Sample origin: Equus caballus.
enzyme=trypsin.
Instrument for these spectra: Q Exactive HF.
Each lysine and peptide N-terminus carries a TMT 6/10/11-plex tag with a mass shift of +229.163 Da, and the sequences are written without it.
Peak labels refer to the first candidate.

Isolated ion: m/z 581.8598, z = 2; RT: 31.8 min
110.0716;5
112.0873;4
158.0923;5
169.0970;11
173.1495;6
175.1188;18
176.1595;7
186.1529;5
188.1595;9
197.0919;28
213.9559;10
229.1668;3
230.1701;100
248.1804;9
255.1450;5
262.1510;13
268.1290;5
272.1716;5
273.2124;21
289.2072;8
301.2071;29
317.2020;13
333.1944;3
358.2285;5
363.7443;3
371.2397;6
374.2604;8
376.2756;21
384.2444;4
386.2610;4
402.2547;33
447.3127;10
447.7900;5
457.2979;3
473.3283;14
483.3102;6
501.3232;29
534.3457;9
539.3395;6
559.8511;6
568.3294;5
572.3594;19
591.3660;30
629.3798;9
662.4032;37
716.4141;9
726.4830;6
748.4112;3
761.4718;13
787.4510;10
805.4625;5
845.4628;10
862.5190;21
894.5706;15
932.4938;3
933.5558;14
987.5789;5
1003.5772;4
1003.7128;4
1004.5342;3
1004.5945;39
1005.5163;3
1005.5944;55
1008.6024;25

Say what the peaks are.
cleaved tag (230.1701) | a1 (273.2124) | b1 (301.2071) | a2 (374.2604) | y1 (376.2756) | b2-H2O (384.2444) | b2 (402.2547) | y2 (447.3127) | a3 (473.3283) | b3-H2O (483.3102) | b3 (501.3232) | y3 (534.3457) | b4 (572.3594) | y4 (591.3660) | b5 (629.3798) | y5 (662.4032) | b6 (716.4141) | y6 (761.4718) | b7 (787.4510) | y7 (862.5190)

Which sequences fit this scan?
ATVAGSAK
How sure: near certain

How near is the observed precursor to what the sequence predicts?
Taking 581.8634 as the calculated m/z, the error equals -6.2 ppm.

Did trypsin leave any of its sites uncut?
The peptide contains none.

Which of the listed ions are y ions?
y1, y2, y3, y4, y5, y6 and y7.